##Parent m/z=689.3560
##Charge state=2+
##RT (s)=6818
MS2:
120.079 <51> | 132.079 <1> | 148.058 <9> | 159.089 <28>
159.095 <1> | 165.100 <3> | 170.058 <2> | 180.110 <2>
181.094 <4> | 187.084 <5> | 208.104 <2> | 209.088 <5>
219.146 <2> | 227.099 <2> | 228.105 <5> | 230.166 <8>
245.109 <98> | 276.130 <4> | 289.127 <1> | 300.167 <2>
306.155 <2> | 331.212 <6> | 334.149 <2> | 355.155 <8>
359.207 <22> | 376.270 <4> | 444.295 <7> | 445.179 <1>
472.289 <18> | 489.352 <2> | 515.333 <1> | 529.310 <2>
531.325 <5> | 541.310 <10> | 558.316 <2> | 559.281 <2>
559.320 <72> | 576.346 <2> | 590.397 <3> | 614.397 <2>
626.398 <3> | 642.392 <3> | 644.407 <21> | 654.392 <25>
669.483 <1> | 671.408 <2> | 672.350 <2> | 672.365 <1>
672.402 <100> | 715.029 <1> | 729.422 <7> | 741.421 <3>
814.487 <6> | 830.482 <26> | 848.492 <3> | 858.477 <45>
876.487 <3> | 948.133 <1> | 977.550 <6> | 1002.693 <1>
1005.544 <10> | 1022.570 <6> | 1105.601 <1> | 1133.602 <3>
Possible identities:
#1 [TMT6plex]-EISLWFQPE [high]
Mods: a TMT 6/10/11-plex tag on the N-terminus | Source protein: Nucleoside diphosphate kinase A (Nme1, P15532) | Position in protein: 129-137 | Taxon: Mus musculus | Measured neutral mass: 1376.697 Da | Peptide ends: one end was not made by the enzyme | Order not shown by the fragments: none
Peak annotations: 120.08 Imm-F, 148.06 y1, 159.09 Imm-W, 227.10 y2-H2O, 230.17 cleaved tag, 245.11 y2, 276.13 FQ internal, 300.17 LW internal, 306.16 WF-CO internal, 331.21 a1, 334.15 WF internal, 355.16 y3-H2O, 359.21 b1, 444.30 a2, 472.29 b2, 531.33 a3, 541.31 b3-H2O, 559.32 b3, 644.41 a4, 654.39 b4-H2O, 672.40 b4, 830.48 a5, 858.48 b5, 977.55 a6, 1005.54 b6, 1105.60 a7, 1133.60 b7

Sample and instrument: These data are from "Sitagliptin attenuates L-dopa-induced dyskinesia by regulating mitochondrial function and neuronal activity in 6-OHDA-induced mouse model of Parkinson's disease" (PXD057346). organism=Mus musculus. The sample: run type: fraction series; material: striatum; mixed conditions: vehicle + L-dopa and sitagliptin + L-dopa; fraction: fraction 03. Protease used: trypsin. The spectra come from Orbitrap Exploris 240, and fragmentation was by HCD.